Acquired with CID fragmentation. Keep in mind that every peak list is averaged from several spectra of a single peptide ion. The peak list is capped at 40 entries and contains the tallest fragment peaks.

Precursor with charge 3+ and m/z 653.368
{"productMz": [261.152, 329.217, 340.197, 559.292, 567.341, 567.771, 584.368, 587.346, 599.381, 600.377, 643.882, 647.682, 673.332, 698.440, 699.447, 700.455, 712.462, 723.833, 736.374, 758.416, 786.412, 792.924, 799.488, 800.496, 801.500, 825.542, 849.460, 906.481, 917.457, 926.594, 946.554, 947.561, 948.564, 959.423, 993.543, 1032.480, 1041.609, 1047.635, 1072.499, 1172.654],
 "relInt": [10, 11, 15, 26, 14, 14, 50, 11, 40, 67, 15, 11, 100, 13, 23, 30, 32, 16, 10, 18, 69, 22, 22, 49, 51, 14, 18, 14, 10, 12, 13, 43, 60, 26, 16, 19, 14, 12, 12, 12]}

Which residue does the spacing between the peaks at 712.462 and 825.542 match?
The gap is 113.080, which matches leucine or isoleucine (L/I), residue mass 113.084.

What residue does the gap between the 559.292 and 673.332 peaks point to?
With a residue mass of 114.043, asparagine (N) matches the gap of 114.040.

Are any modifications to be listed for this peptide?
The answer is no.

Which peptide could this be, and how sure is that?
RPSFANIMDTLKPLINK - 99%

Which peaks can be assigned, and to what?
[(261.152, "y2+ +NK"), (584.368, "y5+ +PLI"), (712.462, "y6+ +K"), (825.542, "y7+ +L"), (926.594, "y8+ +T"), (1041.609, "y9+ +D"), (1172.654, "y10+ +M"), (559.292, "b5+"), (673.332, "b6+ +N"), (786.412, "b7+ +I"), (917.457, "b8+ +M"), (1032.480, "b9+ +D"), (736.374, "b13++"), (792.924, "b14++ +L"), (849.460, "b15++ +I"), (906.481, "b16++ +N"), (567.341, "y5-NH3+"), (758.416, "a7+"), (647.682, "precursor-NH3+++")]

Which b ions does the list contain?
b5, b6, b7, b8, b9, b13, b14, b15 and b16.

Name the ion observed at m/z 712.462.
The ion y6+ accounts for m/z 712.462: the last 6 residues (KPLINK), charge 1+.